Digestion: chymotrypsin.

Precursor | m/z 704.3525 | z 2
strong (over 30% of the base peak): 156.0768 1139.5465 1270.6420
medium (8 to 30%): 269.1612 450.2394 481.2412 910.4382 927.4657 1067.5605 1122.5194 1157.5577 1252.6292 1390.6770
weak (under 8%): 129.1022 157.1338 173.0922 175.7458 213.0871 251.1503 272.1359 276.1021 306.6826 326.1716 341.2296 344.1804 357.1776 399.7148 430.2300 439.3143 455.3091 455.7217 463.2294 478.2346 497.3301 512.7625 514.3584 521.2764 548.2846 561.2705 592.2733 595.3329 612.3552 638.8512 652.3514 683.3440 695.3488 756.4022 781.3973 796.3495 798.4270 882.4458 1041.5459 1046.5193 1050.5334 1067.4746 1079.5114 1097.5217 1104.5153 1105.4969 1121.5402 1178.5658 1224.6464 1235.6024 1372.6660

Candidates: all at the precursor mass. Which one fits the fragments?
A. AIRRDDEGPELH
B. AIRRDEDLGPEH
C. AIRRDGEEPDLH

Answer: C
The counts of b and y ions that match are 9 for A, 7 for B and 14 for C.

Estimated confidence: 0.99
Assignments: 156.0768 is y1 | 269.1612 is y2 | 481.2412 is y4 | 796.3495 is y7 | 1067.4746 is y9 | 341.2296 is b3 | 497.3301 is b4 | 612.3552 is b5 | 798.4270 is b7 | 399.7148 is b7^2+ | 927.4657 is b8 | 512.7625 is b9^2+ | 1139.5465 is b10 | 1252.6292 is b11 | 251.1503 is y2-H2O | 463.2294 is y4-H2O | 592.2733 is y5-H2O | 595.3329 is b5-NH3 | 652.3514 is b6-NH3 | 781.3973 is b7-NH3 | 910.4382 is b8-NH3 | 455.7217 is b8-NH3^2+ | 1121.5402 is b10-H2O | 1122.5194 is b10-NH3 | 561.2705 is b10-H2O^2+ | 1235.6024 is b11-NH3 | 157.1338 is a2 | 695.3488 is parent-H2O^2+ | 213.0871 is int PD | 272.1359 is int RD | 326.1716 is int PDL